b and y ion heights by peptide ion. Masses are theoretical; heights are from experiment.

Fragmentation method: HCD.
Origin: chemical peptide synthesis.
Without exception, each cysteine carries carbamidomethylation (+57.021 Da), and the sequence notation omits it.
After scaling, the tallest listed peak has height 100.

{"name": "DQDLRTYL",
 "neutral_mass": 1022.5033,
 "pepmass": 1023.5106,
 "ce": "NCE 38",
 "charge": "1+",
 "mz": [244.093, 359.120, 552.314, 628.305, 665.398, 908.484],
 "I": [30, 65, 49, 11, 100, 24],
 "annotation": ["b2", "b3", "y4", "b5", "y5", "y7"]}

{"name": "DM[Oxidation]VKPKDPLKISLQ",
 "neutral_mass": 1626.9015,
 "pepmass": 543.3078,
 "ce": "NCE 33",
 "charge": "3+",
 "mz": [147.076, 260.160, 263.070, 347.193, 358.194, 362.138, 399.758, 415.707, 457.271, 460.277, 490.233, 520.776, 569.845, 584.823, 588.372, 633.893, 641.365, 683.427, 684.881, 701.456, 715.381, 741.423, 798.508, 830.408, 913.535, 1040.544, 1138.683],
 "I": [100, 10, 57, 3, 6, 19, 43, 30, 2, 2, 3, 3, 9, 6, 14, 5, 6, 7, 10, 6, 4, 10, 16, 8, 2, 2, 1],
 "annotation": ["y1", "y2", "b2", "y3", "b6^2", "b3", "y7^2", "b7^2", "y8^2", "y4", "b4", "b9^2", "y10^2", "b10^2", "y5", "y11^2", "b11^2", "y12^2", "b12^2", "y6", "b6", "b13^2", "y7", "b7", "y8", "b9", "y10"]}

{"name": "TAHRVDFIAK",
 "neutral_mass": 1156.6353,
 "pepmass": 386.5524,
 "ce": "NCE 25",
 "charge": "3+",
 "mz": [147.113, 173.092, 218.150, 233.630, 239.655, 283.164, 310.151, 331.234, 340.677, 414.212, 424.753, 466.252, 470.754, 478.302, 493.283, 506.272, 528.801, 565.320, 593.329, 680.347, 692.398, 827.416, 940.500],
 "I": [19, 15, 15, 3, 3, 1, 2, 100, 15, 21, 10, 6, 9, 29, 100, 5, 35, 13, 4, 10, 2, 15, 2],
 "annotation": ["y1", "b2", "y2", "b4^2", "y4^2", "b5^2", "b3", "y3", "b6^2", "b7^2", "y7^2", "b4", "b8^2", "y4", "y8^2", "b9^2", "y9^2", "b5", "y5", "b6", "y6", "b7", "b8"]}

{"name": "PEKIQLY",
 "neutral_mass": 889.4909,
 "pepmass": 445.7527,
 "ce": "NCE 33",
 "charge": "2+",
 "mz": [182.081, 227.103, 234.644, 295.165, 298.674, 332.705, 355.198, 423.224, 468.282, 596.340, 664.403, 709.424, 793.445],
 "I": [100, 16, 1, 17, 2, 51, 19, 3, 21, 27, 13, 9, 13],
 "annotation": ["y1", "b2", "b4^2", "y2", "b5^2", "y5^2", "b3", "y3", "b4", "b5", "y5", "b6", "y6"]}

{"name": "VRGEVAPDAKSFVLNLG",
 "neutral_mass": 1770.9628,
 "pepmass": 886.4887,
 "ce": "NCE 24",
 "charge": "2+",
 "mz": [189.123, 256.177, 303.166, 416.250, 442.241, 515.319, 541.309, 612.346, 629.333, 678.867, 709.399, 735.409, 792.431, 824.426, 848.973, 895.463, 948.551, 1023.558, 1110.590, 1160.631, 1257.659, 1356.727, 1469.811],
 "I": [5, 4, 5, 10, 6, 4, 21, 61, 4, 21, 4, 44, 49, 39, 100, 20, 19, 18, 4, 9, 8, 17, 6],
 "annotation": ["y2", "b2", "y3", "y4", "b4", "y5", "b5", "b6", "b12^2", "b13^2", "b7", "b14^2", "b15^2", "b8", "b16^2", "b9", "y9", "b10", "b11", "y11", "b12", "b13", "b14"]}

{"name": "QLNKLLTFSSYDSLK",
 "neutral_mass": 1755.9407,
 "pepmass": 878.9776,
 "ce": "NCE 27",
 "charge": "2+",
 "mz": [147.113, 242.150, 260.197, 347.229, 356.193, 462.256, 484.288, 597.372, 625.319, 701.385, 710.456, 712.351, 749.383, 758.406, 799.383, 805.925, 814.948, 946.452, 1047.499, 1160.583, 1273.667, 1401.762, 1515.805],
 "I": [28, 20, 12, 20, 12, 8, 12, 16, 8, 8, 16, 12, 4, 28, 28, 4, 12, 36, 80, 100, 64, 16, 20],
 "annotation": ["y1", "b2", "y2", "y3", "b3", "y4", "b4", "b5", "y5", "y12^2", "b6", "y6", "b13^2", "y13^2", "y7", "b14^2", "y14^2", "y8", "y9", "y10", "y11", "y12", "y13"]}

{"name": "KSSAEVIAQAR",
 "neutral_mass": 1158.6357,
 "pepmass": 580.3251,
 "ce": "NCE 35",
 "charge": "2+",
 "mz": [175.119, 216.134, 246.156, 303.166, 374.215, 445.252, 503.246, 558.336, 602.314, 657.404, 715.398, 786.447, 857.484, 914.494, 944.516, 1031.548],
 "I": [13, 11, 4, 4, 8, 27, 5, 43, 8, 40, 4, 40, 29, 1, 71, 100],
 "annotation": ["y1", "b2", "y2", "b3", "y3", "y4", "b5", "y5", "b6", "y6", "b7", "y7", "y8", "b9", "y9", "y10"]}

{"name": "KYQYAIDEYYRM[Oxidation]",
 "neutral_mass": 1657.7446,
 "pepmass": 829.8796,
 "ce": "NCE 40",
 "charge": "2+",
 "mz": [166.053, 292.166, 322.154, 420.224, 485.218, 583.287, 648.281, 654.325, 777.324, 892.351, 1005.435, 1076.472, 1174.542, 1239.535],
 "I": [38, 100, 23, 77, 15, 23, 23, 15, 38, 31, 15, 23, 15, 15],
 "annotation": ["y1", "b2", "y2", "b3", "y3", "b4", "y4", "b5", "y5", "y6", "y7", "y8", "b9", "y9"]}

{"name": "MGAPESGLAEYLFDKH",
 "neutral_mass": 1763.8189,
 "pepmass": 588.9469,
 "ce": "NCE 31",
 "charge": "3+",
 "mz": [156.077, 189.069, 260.106, 273.637, 284.172, 330.179, 399.199, 411.711, 476.232, 511.751, 546.267, 568.293, 596.803, 630.255, 640.320, 659.351, 704.841, 743.339, 753.367, 788.886, 814.376, 817.396, 822.414, 943.419, 951.457, 1022.494, 1135.578, 1192.600, 1279.632, 1408.674],
 "I": [71, 100, 50, 3, 22, 7, 12, 10, 2, 6, 31, 2, 4, 4, 22, 18, 10, 3, 92, 8, 2, 14, 17, 3, 11, 16, 3, 5, 11, 3],
 "annotation": ["y1", "b2", "b3", "y4^2", "y2", "y5^2", "y3", "y6^2", "y7^2", "y8^2", "y4", "y9^2", "y10^2", "b7", "y11^2", "y5", "y12^2", "b8", "y13^2", "y14^2", "b9", "y15^2", "y6", "b10", "y7", "y8", "y9", "y10", "y11", "y12"]}

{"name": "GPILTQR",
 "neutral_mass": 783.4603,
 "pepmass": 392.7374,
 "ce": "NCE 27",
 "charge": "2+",
 "mz": [155.081, 175.119, 268.166, 303.178, 364.227, 381.250, 404.225, 517.309, 630.393],
 "I": [56, 6, 20, 5, 11, 2, 49, 100, 57],
 "annotation": ["b2", "y1", "b3", "y2", "y6^2", "b4", "y3", "y4", "y5"]}

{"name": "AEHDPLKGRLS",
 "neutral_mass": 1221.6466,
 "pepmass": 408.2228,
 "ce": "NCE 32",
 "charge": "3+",
 "mz": [110.071, 201.087, 280.679, 337.221, 338.146, 385.748, 432.257, 443.261, 453.173, 511.791, 550.226, 560.352, 576.312, 673.436, 770.488, 885.515],
 "I": [50, 8, 6, 8, 19, 44, 87, 11, 48, 10, 9, 100, 7, 42, 85, 12],
 "annotation": ["imm(H)", "b2", "y5^2", "y6^2", "b3", "y7^2", "y4", "y8^2", "b4", "y9^2", "b5", "y5", "y10^2", "y6", "y7", "y8"]}

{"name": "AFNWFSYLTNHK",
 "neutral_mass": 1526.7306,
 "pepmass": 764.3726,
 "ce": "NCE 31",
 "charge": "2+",
 "mz": [147.113, 219.113, 284.172, 333.156, 398.215, 499.262, 505.259, 519.235, 598.298, 612.346, 655.320, 666.303, 691.320, 728.854, 775.410, 862.442, 1009.510, 1195.589, 1309.632],
 "I": [6, 39, 22, 61, 18, 32, 1, 14, 4, 22, 12, 4, 1, 3, 32, 96, 100, 31, 17],
 "annotation": ["y1", "b2", "y2", "b3", "y3", "y4", "y8^2", "b4", "y9^2", "y5", "y10^2", "b5", "b11^2", "y11^2", "y6", "y7", "y8", "y9", "y10"]}